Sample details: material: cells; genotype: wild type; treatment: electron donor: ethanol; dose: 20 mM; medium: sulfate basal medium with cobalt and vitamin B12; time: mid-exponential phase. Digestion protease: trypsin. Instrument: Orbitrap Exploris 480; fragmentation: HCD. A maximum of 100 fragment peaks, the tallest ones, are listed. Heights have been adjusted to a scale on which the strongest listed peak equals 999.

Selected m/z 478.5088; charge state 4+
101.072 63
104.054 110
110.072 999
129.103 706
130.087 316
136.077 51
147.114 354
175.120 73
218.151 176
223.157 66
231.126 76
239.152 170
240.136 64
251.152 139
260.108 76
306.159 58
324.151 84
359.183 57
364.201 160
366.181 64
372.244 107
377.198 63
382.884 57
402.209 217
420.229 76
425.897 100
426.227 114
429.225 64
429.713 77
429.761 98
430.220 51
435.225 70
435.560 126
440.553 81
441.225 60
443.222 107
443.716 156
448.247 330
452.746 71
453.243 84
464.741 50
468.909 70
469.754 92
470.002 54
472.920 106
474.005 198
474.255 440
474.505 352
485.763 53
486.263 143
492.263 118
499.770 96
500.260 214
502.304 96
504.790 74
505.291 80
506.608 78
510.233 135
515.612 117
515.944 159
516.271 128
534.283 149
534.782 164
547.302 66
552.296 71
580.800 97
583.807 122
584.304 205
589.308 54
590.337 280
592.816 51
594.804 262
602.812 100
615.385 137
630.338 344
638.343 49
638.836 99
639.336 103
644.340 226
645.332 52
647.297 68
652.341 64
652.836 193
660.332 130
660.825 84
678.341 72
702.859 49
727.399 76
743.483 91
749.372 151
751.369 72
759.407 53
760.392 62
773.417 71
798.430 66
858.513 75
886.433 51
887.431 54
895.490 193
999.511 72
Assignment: QKHLGSDHLPAHIGAMAK
Assignment confidence: 99%
PTMs: none
Molecular formula: C83H135N27O23S
Monoisotopic mass: 1909.9945 Da
Precursor error: +6.1 ppm
Bonds covered: 11 of 17
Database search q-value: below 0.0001
Matched peaks:
y(1) +K 147.11
y(2) +A 218.15
y(4) +AM 420.23
y(6) +IG 590.34
y(7) +H 727.40
y(7)^2 364.20
y(8) +A 798.43
y(9) +P 895.49
y(9)^2 448.25
y(10)^2 +L 504.79
y(14)^2 702.86
y(14)^3 468.91
y(15)^2 +L 759.41
y(15)^3 506.61
y(16)^3 +H 552.30
b(11)^2 592.82
y(1)-H2O 129.10
y(1)-NH3 130.09
b(2)-H2O 239.15
b(2)-NH3 240.14
b(3)-NH3 377.20
b(5)-NH3 547.30
b(7)-NH3 749.37
b(8)-NH3 886.43
b(8)-H2O^2 443.22
b(8)-NH3^2 443.72
b(9)-NH3 999.51
b(9)-H2O^2 499.77
b(9)-NH3^2 500.26
b(11)-H2O^2 583.81
b(11)-NH3^2 584.30
b(12)-H2O^2 652.34
b(12)-NH3^2 652.84
a(1) 101.07
prec-H2O^4 474.01
prec-NH3^4 474.26
int(HL-CO) 223.16
int(HL) 251.15
int(GAM) 260.11
int(PAH) 306.16
int(DHL) 366.18
immonium M 104.05
immonium H 110.07
prec-NH3^4 M+1 474.51
y(10)^2 M+1 505.29
b(8)-NH3 M+1 887.43